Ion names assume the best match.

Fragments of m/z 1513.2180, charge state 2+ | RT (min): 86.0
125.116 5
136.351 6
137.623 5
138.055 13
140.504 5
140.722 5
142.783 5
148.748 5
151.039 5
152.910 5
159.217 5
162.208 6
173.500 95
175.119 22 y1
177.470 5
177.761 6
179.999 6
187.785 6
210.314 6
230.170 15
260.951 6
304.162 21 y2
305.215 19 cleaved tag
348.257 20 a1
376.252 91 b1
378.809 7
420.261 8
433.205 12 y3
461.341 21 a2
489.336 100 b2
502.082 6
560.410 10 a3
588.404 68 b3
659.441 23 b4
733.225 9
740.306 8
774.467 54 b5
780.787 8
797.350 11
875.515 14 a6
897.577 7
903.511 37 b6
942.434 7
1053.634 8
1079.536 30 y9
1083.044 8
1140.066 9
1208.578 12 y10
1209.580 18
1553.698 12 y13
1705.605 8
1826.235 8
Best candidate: [TMTpro]-ALVADEPEDLDTEDEGLISFEEER, probability 0.99
Mass error: -1.5 ppm
Bonds covered: 12 of 23
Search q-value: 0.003
From protein: ATP-binding cassette sub-family A member 2 (Abca2, Q9ESR9)

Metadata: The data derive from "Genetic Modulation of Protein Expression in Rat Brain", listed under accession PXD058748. organism=Rattus norvegicus. Sample conditions: material: whole brain. The digestion used trypsin. Acquisition details: instrument Orbitrap Fusion, fragmentation HCD.